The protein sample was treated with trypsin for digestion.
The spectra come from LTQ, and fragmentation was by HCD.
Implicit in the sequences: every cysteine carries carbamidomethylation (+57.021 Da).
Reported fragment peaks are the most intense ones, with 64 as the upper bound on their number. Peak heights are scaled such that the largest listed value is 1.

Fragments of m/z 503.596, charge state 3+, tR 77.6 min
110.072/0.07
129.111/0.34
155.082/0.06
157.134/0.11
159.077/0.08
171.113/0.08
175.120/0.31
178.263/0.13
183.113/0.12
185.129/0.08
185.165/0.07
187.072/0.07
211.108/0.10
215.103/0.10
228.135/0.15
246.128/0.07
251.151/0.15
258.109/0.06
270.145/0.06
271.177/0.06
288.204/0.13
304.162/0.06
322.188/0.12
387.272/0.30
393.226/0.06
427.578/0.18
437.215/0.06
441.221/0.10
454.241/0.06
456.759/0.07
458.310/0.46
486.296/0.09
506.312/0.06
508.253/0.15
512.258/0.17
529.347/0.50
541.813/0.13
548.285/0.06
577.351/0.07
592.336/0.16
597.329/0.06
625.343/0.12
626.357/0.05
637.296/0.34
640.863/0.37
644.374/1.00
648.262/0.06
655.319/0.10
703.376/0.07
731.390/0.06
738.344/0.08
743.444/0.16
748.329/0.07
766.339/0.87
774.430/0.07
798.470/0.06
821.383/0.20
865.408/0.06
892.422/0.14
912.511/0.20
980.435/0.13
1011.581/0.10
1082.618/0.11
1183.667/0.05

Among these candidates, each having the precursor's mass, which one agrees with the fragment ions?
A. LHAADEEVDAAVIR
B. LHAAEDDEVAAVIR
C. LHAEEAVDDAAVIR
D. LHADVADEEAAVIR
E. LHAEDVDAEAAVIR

Which one? A, LHAADEEVDAAVIR. Count of matched b and y ions: 15 for A, 10 for B, 10 for C, 10 for D and 8 for E.

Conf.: very high, 99%
Ions assigned: imm(H) = 110.072, internal AD-CO = 159.077, internal AV = 171.113, y1 = 175.120, internal AD = 187.072, internal VD = 215.103, b2 = 251.151, internal AAD = 258.109, y2-NH3 = 271.177, y2 = 288.204, b3 = 322.188, y3 = 387.272, b4 = 393.226, y4 = 458.310, b5 = 508.253, y5 = 529.347, b6 = 637.296, y6 = 644.374, a7 = 738.344, y7 = 743.444, b7-H2O = 748.329, b7 = 766.339, b8 = 865.408, b9 = 980.435